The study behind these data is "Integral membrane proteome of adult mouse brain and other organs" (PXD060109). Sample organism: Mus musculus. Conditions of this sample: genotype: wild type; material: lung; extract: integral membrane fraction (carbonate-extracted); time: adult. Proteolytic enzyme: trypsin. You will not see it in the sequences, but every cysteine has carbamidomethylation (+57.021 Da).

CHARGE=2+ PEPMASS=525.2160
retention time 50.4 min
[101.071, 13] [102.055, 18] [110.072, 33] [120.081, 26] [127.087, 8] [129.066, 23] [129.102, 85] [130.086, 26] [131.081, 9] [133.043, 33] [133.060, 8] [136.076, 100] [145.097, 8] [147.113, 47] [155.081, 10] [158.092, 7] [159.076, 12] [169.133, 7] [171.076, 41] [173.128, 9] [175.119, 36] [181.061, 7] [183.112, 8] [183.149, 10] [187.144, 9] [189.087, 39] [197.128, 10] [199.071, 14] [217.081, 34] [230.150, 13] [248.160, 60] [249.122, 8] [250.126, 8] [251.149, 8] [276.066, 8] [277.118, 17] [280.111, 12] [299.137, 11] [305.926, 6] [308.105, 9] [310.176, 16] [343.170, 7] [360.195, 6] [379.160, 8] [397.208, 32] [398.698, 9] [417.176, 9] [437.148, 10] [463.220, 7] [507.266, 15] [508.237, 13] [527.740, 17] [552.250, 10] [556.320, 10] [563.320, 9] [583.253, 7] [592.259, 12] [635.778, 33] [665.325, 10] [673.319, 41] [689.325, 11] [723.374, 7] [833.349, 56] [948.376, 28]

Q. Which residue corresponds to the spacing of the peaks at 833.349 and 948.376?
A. The gap amounts to 115.027; the matching residue is aspartate (D) at residue mass 115.027.

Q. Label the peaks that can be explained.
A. 147.113 (y(1)), 310.176 (y(2)), 397.208 (y(3)), 673.319 (y(5)), 833.349 (y(6)), 417.176 (y(6)++), 948.376 (y(7)), 217.081 (b(2)), 129.102 (y(1)-H2O), 130.086 (y(1)-NH3), 508.237 (y(4)-H2O), 199.071 (b(2)-H2O), 189.087 (a(2)), 437.148 (internal CFE), 102.055 (imm E), 120.081 (imm F), 133.043 (imm C(cam)), 136.076 (imm Y)

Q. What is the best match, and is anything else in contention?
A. TDCFESYK
Confidence: confident, 99%